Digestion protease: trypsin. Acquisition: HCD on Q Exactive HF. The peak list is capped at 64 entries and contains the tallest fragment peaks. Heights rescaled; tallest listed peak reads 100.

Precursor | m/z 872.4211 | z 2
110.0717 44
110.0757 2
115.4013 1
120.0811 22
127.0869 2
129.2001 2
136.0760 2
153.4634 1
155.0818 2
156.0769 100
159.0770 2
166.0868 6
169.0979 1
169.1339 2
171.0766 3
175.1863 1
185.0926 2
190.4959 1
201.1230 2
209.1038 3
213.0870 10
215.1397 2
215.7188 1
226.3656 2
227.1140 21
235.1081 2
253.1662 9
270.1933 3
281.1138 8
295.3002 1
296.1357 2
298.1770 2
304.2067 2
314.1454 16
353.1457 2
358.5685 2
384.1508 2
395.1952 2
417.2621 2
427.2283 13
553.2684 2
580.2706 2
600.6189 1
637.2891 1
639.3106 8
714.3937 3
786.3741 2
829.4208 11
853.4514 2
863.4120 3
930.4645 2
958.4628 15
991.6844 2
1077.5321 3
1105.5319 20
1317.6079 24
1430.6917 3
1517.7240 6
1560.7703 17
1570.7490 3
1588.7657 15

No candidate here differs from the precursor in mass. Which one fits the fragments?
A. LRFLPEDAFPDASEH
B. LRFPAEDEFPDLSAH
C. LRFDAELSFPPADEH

Option B, LRFPAEDEFPDLSAH.

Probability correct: 99%
Peak assignments: 110.0717 imm. H | 120.0811 imm. F | 156.0769 y(1) | 159.0770 int SA | 169.0979 int PA | 185.0926 int PD-28 | 201.1230 int LS | 209.1038 y(2)-18 | 213.0870 int PD | 227.1140 y(2) | 253.1662 b(2)-17 | 270.1933 b(2) | 296.1357 y(3)-18 | 314.1454 y(3) | 417.2621 b(3) | 427.2283 y(4) | 553.2684 b(9)^2 | 639.3106 y(6) | 714.3937 b(6) | 786.3741 y(7) | 829.4208 b(7) | 863.4120 precursor-18^2 | 930.4645 a(8) | 958.4628 b(8) | 1077.5321 a(9) | 1105.5319 b(9) | 1317.6079 b(11) | 1430.6917 b(12) | 1517.7240 b(13) | 1560.7703 a(14) | 1570.7490 b(14)-18 | 1588.7657 b(14)